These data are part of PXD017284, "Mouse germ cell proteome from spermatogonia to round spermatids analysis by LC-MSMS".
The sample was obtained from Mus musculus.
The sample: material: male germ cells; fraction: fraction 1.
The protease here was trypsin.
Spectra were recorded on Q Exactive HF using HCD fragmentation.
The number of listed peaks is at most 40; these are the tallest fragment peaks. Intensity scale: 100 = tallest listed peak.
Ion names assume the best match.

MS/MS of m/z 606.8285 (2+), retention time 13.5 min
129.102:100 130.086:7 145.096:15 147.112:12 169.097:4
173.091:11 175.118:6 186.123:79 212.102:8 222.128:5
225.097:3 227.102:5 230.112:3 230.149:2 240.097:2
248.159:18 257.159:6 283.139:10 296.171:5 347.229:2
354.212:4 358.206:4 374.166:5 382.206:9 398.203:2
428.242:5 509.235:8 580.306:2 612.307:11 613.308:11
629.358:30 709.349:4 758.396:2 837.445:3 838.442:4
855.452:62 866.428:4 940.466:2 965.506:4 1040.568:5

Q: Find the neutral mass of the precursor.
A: Evaluating 2 × (m/z − 1.00728) gives 1211.642 Da.

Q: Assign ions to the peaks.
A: 147.112 y1; 248.159 y2; 347.229 y3; 629.358 y6; 758.396 y7; 855.452 y8; 1040.568 y10; 173.091 b2; 230.112 b3; 358.206 b4; 398.203 b8++; 866.428 b9; 965.506 b10; 129.102 y1-H2O; 130.086 y1-NH3; 230.149 y2-H2O; 837.445 y8-H2O; 212.102 b3-H2O; 145.096 a2; 838.442 a9; 186.123 int GK; 227.102 int PE; 257.159 int AGK; 283.139 int PNA; 354.212 int AGKP; 382.206 int PNAV; 509.235 int PEPNA

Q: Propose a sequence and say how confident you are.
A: TAGKPEPNAVTK (0.99)

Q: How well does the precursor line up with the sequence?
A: The mass error is -7.0 ppm, as the calculated m/z is 606.8328.